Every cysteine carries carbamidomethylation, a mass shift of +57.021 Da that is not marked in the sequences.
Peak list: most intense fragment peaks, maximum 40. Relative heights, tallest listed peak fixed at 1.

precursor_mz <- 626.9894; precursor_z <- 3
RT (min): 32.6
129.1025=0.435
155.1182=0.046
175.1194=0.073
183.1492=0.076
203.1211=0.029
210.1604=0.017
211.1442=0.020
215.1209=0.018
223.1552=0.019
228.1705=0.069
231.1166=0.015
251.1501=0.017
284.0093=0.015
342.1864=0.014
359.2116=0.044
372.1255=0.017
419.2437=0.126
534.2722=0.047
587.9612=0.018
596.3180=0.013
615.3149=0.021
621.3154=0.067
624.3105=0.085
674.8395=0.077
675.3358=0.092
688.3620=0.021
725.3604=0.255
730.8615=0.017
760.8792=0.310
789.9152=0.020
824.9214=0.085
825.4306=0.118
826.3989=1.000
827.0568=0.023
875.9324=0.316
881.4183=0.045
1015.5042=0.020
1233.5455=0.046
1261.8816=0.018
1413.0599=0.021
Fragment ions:
175.1194: y1 +R
419.2437: y3 +IM
534.2722: y4 +D
624.3105: y11 2+
674.8395: y12 2+ +T
725.3604: y13 2+ +T
760.8792: y14 2+ +A
826.3989: y15 2+ +M
875.9324: y16 2+ +V
228.1705: b2 +KV
359.2116: b3 +M
730.8615: b14 2+
1015.5042: y8-NH3
210.1604: b2-H2O
211.1442: b2-NH3
342.1864: b3-NH3
615.3149: b6-NH3
621.3154: parent-NH3 3+
203.1211: VM-CO internal
231.1166: VM internal
675.3358: y12 2+ M+1
Peptide: KVMATTGGTNLRDDIMR (confident)
Molecular formula: C76H135N25O26S2
Theoretical neutral mass: 1877.9452 Da
Precursor mass error: +0.6 ppm
Species: Homo sapiens
Precursor neutral mass: 1877.946 Da
Residues the ladder does not order: G7-D13, I15-M16

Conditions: Organism(s): Homo sapiens. Which fragmentation method? HCD.